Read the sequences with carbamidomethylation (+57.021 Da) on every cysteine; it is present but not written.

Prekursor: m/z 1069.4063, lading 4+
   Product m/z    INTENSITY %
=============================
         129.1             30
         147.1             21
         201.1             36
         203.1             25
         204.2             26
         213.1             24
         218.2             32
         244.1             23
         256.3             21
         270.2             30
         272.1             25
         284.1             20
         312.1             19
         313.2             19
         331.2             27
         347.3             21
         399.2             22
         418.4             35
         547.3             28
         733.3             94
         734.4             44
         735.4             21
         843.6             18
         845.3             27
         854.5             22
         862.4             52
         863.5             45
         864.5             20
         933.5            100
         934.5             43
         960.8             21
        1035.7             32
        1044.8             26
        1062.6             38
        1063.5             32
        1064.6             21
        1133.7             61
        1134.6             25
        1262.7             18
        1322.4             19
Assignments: nothing assigned
Match: unidentified
Neutral mass: 4273.596 Da

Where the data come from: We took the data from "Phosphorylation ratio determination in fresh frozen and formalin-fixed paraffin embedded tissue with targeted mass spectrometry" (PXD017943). Sample source (organism): Homo sapiens. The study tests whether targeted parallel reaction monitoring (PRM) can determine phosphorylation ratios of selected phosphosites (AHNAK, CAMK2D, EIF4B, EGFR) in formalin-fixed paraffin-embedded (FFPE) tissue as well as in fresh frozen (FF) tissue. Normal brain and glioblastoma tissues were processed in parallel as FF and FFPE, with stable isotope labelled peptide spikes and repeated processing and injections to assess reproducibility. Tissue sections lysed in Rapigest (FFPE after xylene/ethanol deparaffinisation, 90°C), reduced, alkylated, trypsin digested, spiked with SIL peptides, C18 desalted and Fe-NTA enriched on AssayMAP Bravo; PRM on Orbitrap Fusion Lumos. Recorded for this sample: material: fresh frozen brain tissue; clinical group: normal brain. The experiment used Orbitrap Fusion Lumos as its mass spectrometer. Fragment m/z values are accurate only to about 0.5.